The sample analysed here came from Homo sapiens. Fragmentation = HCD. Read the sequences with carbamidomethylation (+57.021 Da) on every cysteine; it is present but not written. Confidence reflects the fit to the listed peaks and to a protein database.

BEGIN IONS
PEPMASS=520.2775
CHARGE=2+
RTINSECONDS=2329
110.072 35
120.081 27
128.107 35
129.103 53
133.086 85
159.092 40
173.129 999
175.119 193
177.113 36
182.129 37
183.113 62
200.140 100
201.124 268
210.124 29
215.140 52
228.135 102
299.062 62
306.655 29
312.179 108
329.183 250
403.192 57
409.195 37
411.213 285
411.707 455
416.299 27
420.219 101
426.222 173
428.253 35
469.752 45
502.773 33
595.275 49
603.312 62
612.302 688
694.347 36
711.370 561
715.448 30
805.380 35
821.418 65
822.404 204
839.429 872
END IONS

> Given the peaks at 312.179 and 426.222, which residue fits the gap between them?
A residue mass of 114.043, that of asparagine (N), matches the observed gap of 114.043.

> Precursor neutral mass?
1038.540 Da [(m/z − 1.00728) × 2].

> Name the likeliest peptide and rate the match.
  TVQVWNHR 99%

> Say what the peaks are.
175.119 (y1) | 312.179 (y2) | 426.222 (y3) | 612.302 (y4) | 306.655 (y4++) | 711.370 (y5) | 839.429 (y6) | 420.219 (y6++) | 469.752 (y7++) | 201.124 (b2) | 329.183 (b3) | 428.253 (b4) | 409.195 (y3-NH3) | 595.275 (y4-NH3) | 694.347 (y5-NH3) | 822.404 (y6-NH3) | 411.707 (y6-NH3++) | 183.113 (b2-H2O) | 173.129 (a2) | 200.140 (VQ-CO internal) | 228.135 (VQ internal) | 110.072 (immonium H) | 159.092 (immonium W)